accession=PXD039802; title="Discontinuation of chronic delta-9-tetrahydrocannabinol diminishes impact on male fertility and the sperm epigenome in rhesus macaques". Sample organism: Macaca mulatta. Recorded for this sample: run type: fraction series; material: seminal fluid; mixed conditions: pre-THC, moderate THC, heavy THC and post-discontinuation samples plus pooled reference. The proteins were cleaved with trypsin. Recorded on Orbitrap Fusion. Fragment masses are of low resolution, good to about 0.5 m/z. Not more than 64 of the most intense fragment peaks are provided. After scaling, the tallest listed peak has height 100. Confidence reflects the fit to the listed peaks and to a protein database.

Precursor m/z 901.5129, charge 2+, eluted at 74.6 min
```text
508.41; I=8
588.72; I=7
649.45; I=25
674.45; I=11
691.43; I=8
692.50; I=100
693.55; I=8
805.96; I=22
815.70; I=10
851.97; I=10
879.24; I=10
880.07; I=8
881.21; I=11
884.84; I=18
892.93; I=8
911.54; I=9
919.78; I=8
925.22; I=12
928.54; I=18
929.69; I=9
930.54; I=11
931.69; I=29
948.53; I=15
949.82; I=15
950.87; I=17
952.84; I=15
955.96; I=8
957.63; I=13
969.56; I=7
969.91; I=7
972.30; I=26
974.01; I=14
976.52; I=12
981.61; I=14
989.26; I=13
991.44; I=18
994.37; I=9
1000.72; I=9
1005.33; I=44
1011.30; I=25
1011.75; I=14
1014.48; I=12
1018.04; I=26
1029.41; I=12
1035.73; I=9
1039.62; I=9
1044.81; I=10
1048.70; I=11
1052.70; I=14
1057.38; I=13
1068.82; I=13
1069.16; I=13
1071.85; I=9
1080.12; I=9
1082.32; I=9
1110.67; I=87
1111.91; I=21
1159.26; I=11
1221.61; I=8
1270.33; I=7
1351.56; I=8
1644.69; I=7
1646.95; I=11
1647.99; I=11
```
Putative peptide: (tmtpro)-NMVNTFVPSGK(tmtpro)
Estimated confidence: 95%
PTMs: a TMTpro tag on the N-terminus and a TMTpro tag on K11
Formula: C68[13C]14H134N16[15N]4O22S
Measured neutral mass: 1801.011 Da
Assignments: 692.50 y(4), 1110.67 b(7), 649.45 b(3), 674.45 y(4)-H2O, 1039.62 y(7), 693.55 y(4) isotope, 508.41 y(2)